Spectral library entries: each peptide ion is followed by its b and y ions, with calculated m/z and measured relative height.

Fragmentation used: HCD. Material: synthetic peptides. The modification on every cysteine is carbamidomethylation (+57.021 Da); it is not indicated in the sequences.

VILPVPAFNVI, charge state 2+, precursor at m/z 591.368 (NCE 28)
132.102 444 (y1) | 213.160 1000 (b2) |
231.170 259 (y2) | 326.244 296 (b3) |
423.297 185 (b4) | 522.365 259 (b5) |
660.372 778 (y6) | 690.455 148 (b7) |
856.493 259 (y8) | 951.566 556 (b9) |
969.577 148 (y9)

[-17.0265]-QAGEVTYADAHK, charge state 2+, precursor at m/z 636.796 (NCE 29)
147.113 90 (y1) | 183.076 80 (b2) |
240.098 20 (b3) | 284.172 200 (y2) |
352.672 20 (y6++) | 355.209 190 (y3) |
369.140 1000 (b4) | 403.196 60 (y7++) |
452.730 170 (y8++) | 468.209 190 (b5) |
470.236 160 (y4) | 517.251 20 (y9++) |
541.273 360 (y5) | 545.762 60 (y10++) |
569.257 220 (b6) | 704.336 470 (y6) |
805.384 850 (y7) | 904.452 250 (y8) |
1126.480 10 (b11)

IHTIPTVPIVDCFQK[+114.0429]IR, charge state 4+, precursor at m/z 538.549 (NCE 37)
175.119 570 (y1) | 251.150 690 (b2) |
288.203 430 (y2) | 352.198 870 (b3) |
465.282 580 (b4) | 530.341 720 (y3) |
658.399 650 (y4) | 663.382 290 (b6) |
695.369 130 (y10++) | 805.468 350 (y5) |
965.499 560 (y6) | 1080.526 840 (y7) |
1179.594 1000 (y8) | 1292.678 150 (y9)

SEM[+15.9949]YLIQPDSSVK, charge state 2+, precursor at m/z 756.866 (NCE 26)
147.113 50 (y1) | 217.082 90 (b2) |
246.181 30 (y2) | 333.213 40 (y3) |
364.117 450 (b3) | 420.245 120 (y4) |
527.181 350 (b4) | 535.272 20 (y5) |
632.325 1000 (y6) | 640.265 410 (b5) |
648.829 170 (y11++) | 753.349 160 (b6) |
760.384 500 (y7) | 873.468 740 (y8) |
881.407 50 (b7) | 986.552 310 (y9) |
1149.615 260 (y10) | 1296.650 30 (y11)

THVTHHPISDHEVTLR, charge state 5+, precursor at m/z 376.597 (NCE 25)
175.119 300 (y1) | 195.129 40 (y3++) |
238.454 60 (b6+++) | 239.114 320 (b2) |
244.663 20 (y4++) | 288.203 350 (y2) |
288.648 20 (b5++) | 308.500 20 (b8+++) |
337.510 10 (b9+++) | 338.182 150 (b3) |
357.178 420 (b6++) | 375.853 20 (b10+++) |
377.714 350 (y6++) | 389.251 890 (y3) |
389.544 800 (y10+++) | 405.704 50 (b7++) |
421.539 330 (b11+++) | 435.227 160 (y7++) |
439.230 50 (b4) | 462.246 60 (b8++) |
464.553 270 (b12+++) | 478.743 1000 (y8++) |
480.916 140 (y12+++) | 488.319 470 (y4) |
497.576 60 (b13+++) | 514.599 40 (y13+++) |
535.285 200 (y9++) | 563.275 250 (b10++) |
576.289 210 (b5) | 583.812 160 (y10++) |
617.362 210 (y5) | 631.805 80 (b11++) |
652.341 30 (y11++) | 696.326 30 (b12++) |
713.348 50 (b6) | 754.421 20 (y6) |
956.480 20 (y8)

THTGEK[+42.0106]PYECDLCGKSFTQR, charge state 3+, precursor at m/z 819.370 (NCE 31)
175.119 140 (y1) | 239.114 1000 (b2) |
340.162 210 (b3) | 404.225 50 (y3) |
412.225 50 (y7++) | 492.240 200 (y8++) |
526.226 50 (b5) | 543.249 100 (b9++) |
548.782 100 (y9++) | 551.294 110 (y4) |
638.326 350 (y5) | 696.331 290 (b6) |
750.832 40 (y12++) | 766.421 90 (y6) |
823.442 390 (y7) | 832.364 50 (y13++) |
880.890 870 (y14++) | 956.447 40 (b8) |
965.943 300 (y15++) | 983.473 470 (y8) |
1058.975 240 (y17++) | 1085.490 30 (b9) |
1096.557 150 (y9) | 1109.499 360 (y18++) |
1211.584 120 (y10) | 1360.547 50 (b11) |
1371.614 190 (y11) | 1760.773 160 (y14)

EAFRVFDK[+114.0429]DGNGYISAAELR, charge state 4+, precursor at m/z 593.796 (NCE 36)
175.119 130 (y1) | 201.087 50 (b2) |
288.203 280 (y2) | 323.680 20 (y6++) |
417.246 110 (y3) | 488.283 350 (y4) |
504.257 60 (b4) | 559.320 270 (y5) |
603.325 40 (b5) | 611.796 20 (b9++) |
633.310 20 (y12++) | 646.352 1000 (y6) |
725.839 20 (b12++) | 750.393 90 (b6) |
759.436 190 (y7) | 865.420 150 (b7) |
979.521 20 (y9) | 1222.585 20 (b9)

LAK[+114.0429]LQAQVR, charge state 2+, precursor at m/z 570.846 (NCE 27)
175.119 140 (y1) | 185.128 90 (b2) |
274.187 90 (y2) | 402.246 150 (y3) |
427.266 570 (b3) | 473.283 330 (y4) |
478.785 920 (y7++) | 514.304 520 (y8++) |
540.350 210 (b4) | 601.342 660 (y5) |
668.409 90 (b5) | 714.426 1000 (y6) |
739.446 50 (b6) | 867.505 40 (b7) |
956.564 240 (y7) | 966.573 70 (b8) |
1027.601 60 (y8)

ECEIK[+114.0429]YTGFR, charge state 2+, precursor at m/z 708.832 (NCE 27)
175.119 90 (y1) | 290.081 150 (b2) |
322.187 30 (y2) | 379.209 280 (y3) |
419.123 220 (b3) | 443.233 50 (y6++) |
480.257 430 (y4) | 499.775 140 (y7++) |
532.207 70 (b4) | 564.296 40 (y8++) |
643.320 1000 (y5) | 644.311 260 (y9++) |
774.345 60 (b5) | 885.458 870 (y6) |
937.408 40 (b6) | 998.542 360 (y7) |
1038.456 20 (b7) | 1127.584 390 (y8)

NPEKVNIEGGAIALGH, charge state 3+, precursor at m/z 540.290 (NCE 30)
156.077 490 (y1) | 212.103 90 (b2) |
213.098 530 (y2) | 255.655 150 (y5++) |
326.182 470 (y3) | 397.219 920 (y4) |
398.222 200 (b7++) | 462.743 90 (b8++) |
469.259 70 (y10++) | 510.303 410 (y5) |
555.283 90 (b11++) | 568.309 80 (b5) |
581.341 120 (y6) | 638.362 190 (y7) |
682.352 210 (b6) | 695.383 1000 (y8) |
704.383 90 (y14++) | 752.910 80 (y15++) |
795.436 130 (b7) | 824.426 310 (y9)

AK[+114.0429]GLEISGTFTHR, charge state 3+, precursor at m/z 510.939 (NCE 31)
156.593 20 (y2++) | 175.119 160 (y1) |
207.116 40 (y3++) | 280.651 130 (y4++) |
307.169 50 (b5++) | 312.178 130 (y2) |
314.182 130 (b2) | 331.174 110 (y5++) |
359.685 150 (y6++) | 363.711 10 (b6++) |
371.204 30 (b3) | 403.201 290 (y7++) |
407.227 50 (b7++) | 413.226 440 (y3) |
459.743 90 (y8++) | 484.288 100 (b4) |
486.261 40 (b9++) | 524.265 80 (y9++) |
560.294 530 (y4) | 580.807 20 (y10++) |
609.317 300 (y11++) | 610.320 30 (b11++) |
613.330 660 (b5) | 661.342 240 (y5) |
718.363 690 (y6) | 726.414 230 (b6) |
730.386 30 (y12++) | 805.395 1000 (y7) |
813.446 50 (b7) | 870.468 60 (b8) |
918.479 120 (y8) | 971.516 30 (b9) |
1047.522 60 (y9) | 1217.627 10 (y11)